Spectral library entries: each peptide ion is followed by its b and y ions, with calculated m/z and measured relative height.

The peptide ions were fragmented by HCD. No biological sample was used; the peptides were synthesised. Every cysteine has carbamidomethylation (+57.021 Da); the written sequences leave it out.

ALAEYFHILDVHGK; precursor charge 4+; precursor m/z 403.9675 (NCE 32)
```text
668.373:999 y6
459.761:965 y8^2+
341.193:827 y3
781.457:823 y7
204.134:722 y2
440.262:664 y4
185.128:559 b2
555.289:450 y5
918.516:396 y8
533.296:389 y9^2+
614.827:387 y10^2+
220.634:259 y4^2+
679.349:162 y11^2+
147.113:143 y1
171.100:99 y3^2+
714.867:69 y12^2+
1065.584:58 y9
306.843:39 y8^3+
256.166:37 b3
355.866:30 y9^3+
```

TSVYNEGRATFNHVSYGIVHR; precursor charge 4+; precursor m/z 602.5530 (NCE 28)
```text
707.352:999 y18^3+
740.375:955 y19^3+
831.447:803 y7
769.386:404 y20^3+
189.087:379 b2
652.998:237 y17^3+
930.516:148 y8
581.352:145 y5
744.415:138 y6
175.119:93 y1
739.345:78 b13^2+
571.969:76 y15^3+
534.291:64 y9^2+
411.246:51 y3
978.993:48 y17^2+
288.155:41 b3
591.312:36 y10^2+
493.232:35 b13^3+
312.178:33 y2
614.983:32 y16^3+
465.761:31 y8^2+
1060.525:25 y18^2+
664.847:21 y11^2+
524.330:19 y4
555.266:18 b15^3+
1340.623:17 b12
1048.513:15 b19^2+
565.262:14 b5
```

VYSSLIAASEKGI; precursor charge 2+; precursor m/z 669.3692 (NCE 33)
```text
675.367:999 y7
1075.599:853 y11
263.139:835 b2
788.451:734 y8
317.218:674 y3
604.330:509 y6
533.293:463 y5
988.567:227 y10
350.171:178 b3
901.535:174 y9
446.261:160 y4
550.287:153 b5
132.102:149 y1
1238.663:125 y12
189.123:81 y2
437.203:53 b4
663.371:39 b6
```

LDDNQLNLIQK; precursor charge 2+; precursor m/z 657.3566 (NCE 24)
```text
728.466:999 y6
615.382:906 y5
275.171:637 y2
388.255:513 y3
1085.595:485 y9
147.113:433 y1
229.118:411 b2
586.247:359 b5
501.340:329 y4
856.525:285 y7
1200.622:284 y10
970.568:245 y8
926.458:214 b8
344.145:200 b3
458.188:184 b4
699.331:177 b6
1039.542:139 b9
543.301:129 y9^2+
1167.600:118 b10
813.374:111 b7
600.815:80 y10^2+
485.788:44 y8^2+
428.766:31 y7^2+
```

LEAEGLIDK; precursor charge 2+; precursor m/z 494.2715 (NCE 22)
```text
745.409:999 y7
243.134:629 b2
874.452:180 y8
545.329:109 y5
674.372:108 y6
314.171:66 b3
262.140:45 y2
375.224:31 y3
443.214:31 b4
613.319:16 b6
147.113:14 y1
373.208:13 y7^2+
437.729:10 y8^2+
488.308:9 y4
726.403:9 b7
841.430:8 b8
500.235:5 b5
337.690:2 y6^2+
```

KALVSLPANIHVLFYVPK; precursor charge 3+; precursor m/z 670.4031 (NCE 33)
```text
244.166:999 y2
699.401:398 y12^2+
572.846:298 b11^2+
622.380:298 b12^2+
678.922:260 b13^2+
752.456:208 b14^2+
1007.625:155 b10
1397.794:151 y12
612.408:148 b6
147.113:142 y1
1002.577:135 y8
833.988:127 b15^2+
865.518:115 y7
412.292:108 b4
766.450:106 y6
894.541:100 b9
799.459:93 y14^2+
200.139:79 b2
313.223:78 b3
848.993:66 y15^2+
501.792:64 y8^2+
343.234:63 y3
755.943:58 y13^2+
883.522:47 b16^2+
499.324:37 b5
653.366:35 y5
905.535:34 y16^2+
780.498:33 b8
1597.910:27 y14
506.297:25 y4
941.053:21 y17^2+
1115.661:20 y9
1300.741:19 y11
1229.704:17 y10
1144.684:17 b11
```

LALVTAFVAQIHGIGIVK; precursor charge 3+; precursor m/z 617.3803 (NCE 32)
```text
727.430:999 y14^2+
185.128:896 b2
1035.631:852 y10
298.213:597 b3
723.451:531 y7
676.906:506 y13^2+
641.388:468 y12^2+
964.594:326 y9
776.964:325 y15^2+
1134.699:311 y11
518.319:307 y10^2+
836.535:298 y8
586.392:274 y6
567.853:243 y11^2+
147.113:206 y1
1281.768:198 y12
416.287:135 y4
246.181:112 y2
833.506:106 y16^2+
1453.853:53 y14
482.801:39 y9^2+
359.265:38 y3
869.025:38 y17^2+
397.281:37 b4
```

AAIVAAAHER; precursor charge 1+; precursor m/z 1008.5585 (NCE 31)
```text
834.447:999 b9
705.404:603 b8
497.308:491 b6
175.119:457 y1
304.162:309 y2
568.345:297 b7
512.258:242 y4
441.220:198 y3
426.271:172 b5
256.166:160 b3
355.234:144 b4
```

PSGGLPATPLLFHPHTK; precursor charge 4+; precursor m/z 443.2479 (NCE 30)
```text
412.219:999 b5
545.314:680 y9^2+
482.272:665 y4
299.135:381 b4
580.309:337 b7
879.484:283 y7
385.219:192 y3
766.399:179 y6
363.878:178 y9^3+
147.113:172 y1
440.245:157 y7^2+
248.160:143 y2
496.787:141 y8^2+
619.331:118 y5
185.092:103 b2
241.640:96 y4^2+
453.591:90 y12^3+
992.568:86 y8
595.838:84 y10^2+
310.169:78 y5^2+
```

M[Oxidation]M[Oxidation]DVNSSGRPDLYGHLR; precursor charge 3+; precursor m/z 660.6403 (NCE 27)
```text
736.374:999 y13^2+
843.421:979 y15^2+
785.908:523 y14^2+
679.352:417 y12^2+
295.078:212 b2
635.836:204 y11^2+
410.105:119 b3
509.173:116 b4
916.939:116 y16^2+
592.320:115 y10^2+
758.431:89 y6
970.510:73 y8
175.119:53 y1
645.347:42 y5
505.705:40 b9^2+
482.283:36 y4
611.745:34 b11^2+
485.759:30 y8^2+
623.216:26 b5
379.719:12 y6^2+
563.809:12 y9^2+
873.458:8 y7
668.287:8 b12^2+
710.248:8 b6
323.177:8 y5^2+
425.262:7 y3
846.859:7 b15^2+
241.645:7 y4^2+
288.203:6 y2
```

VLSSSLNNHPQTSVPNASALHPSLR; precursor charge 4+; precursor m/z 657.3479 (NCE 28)
```text
805.411:999 y23^3+
581.820:585 y11^2+
213.160:487 b2
472.288:213 y4
776.400:195 y22^3+
747.389:130 y21^3+
609.347:118 y5
1162.633:113 y11
843.105:88 y24^3+
718.379:85 y20^3+
680.684:71 y19^3+
300.192:68 b3
837.950:63 y16^2+
880.500:58 y8
722.431:55 y6
719.035:51 b21^3+
305.177:49 y5^2+
793.468:39 y7
558.969:37 y16^3+
631.354:29 y12^2+
440.754:28 y8^2+
951.537:23 y9
642.670:23 y18^3+
361.719:21 y6^2+
1065.580:21 y10
175.119:18 y1
388.216:18 y11^3+
476.272:17 y9^2+
397.238:16 y7^2+
533.294:14 y10^2+
906.479:12 y17^2+
725.394:11 y14^2+
525.272:11 b10^2+
1120.580:8 y21^2+
604.655:8 y17^3+
780.396:8 b23^3+
1365.676:8 b13
789.423:7 y15^2+
1020.522:7 y19^2+
387.224:6 b4
639.826:5 b12^2+
375.235:5 y3
474.256:5 b5
815.426:5 b8
683.341:4 b13^2+
1464.744:3 b14
288.203:3 y2
```

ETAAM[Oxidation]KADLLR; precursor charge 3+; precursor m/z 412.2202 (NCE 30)
```text
587.351:999 y5
467.263:798 y8^2+
715.446:690 y6
516.314:676 y4
401.287:589 y3
431.744:576 y7^2+
502.781:505 y9^2+
175.119:423 y1
288.203:320 y2
358.227:296 y6^2+
553.305:42 y10^2+
231.098:26 b2
```

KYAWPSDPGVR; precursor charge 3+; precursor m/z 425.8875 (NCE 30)
```text
428.262:999 y4
549.282:269 b4
214.634:264 y4^2+
331.209:175 y3
175.119:121 y1
630.321:47 y6
543.289:45 y5
363.203:43 b3
364.190:35 y7^2+
275.145:25 b4^2+
274.187:24 y2
727.373:23 y7
848.394:21 b7
292.166:19 b2
733.367:6 b6
```

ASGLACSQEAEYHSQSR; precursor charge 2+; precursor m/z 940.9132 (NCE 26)
```text
777.364:999 y6
614.300:776 y5
776.826:774 y13^2+
477.242:773 y4
861.879:693 y15^2+
977.444:637 y8
741.307:614 y12^2+
1321.577:568 y11
1106.486:486 y9
906.406:460 y7
1481.607:374 y12
1404.585:345 b13
904.383:299 b9
905.395:296 y16^2+
1234.545:292 y10
1104.463:274 b11
400.219:272 b5
329.182:272 b4
833.368:266 y14^2+
1552.645:213 y13
975.420:200 b10
1267.526:197 b12
560.250:196 b6
390.210:182 y3
775.340:182 b8
262.151:158 y2
175.119:97 y1
1491.617:90 b14
661.292:48 y11^2+
216.098:45 b3
647.282:32 b7
```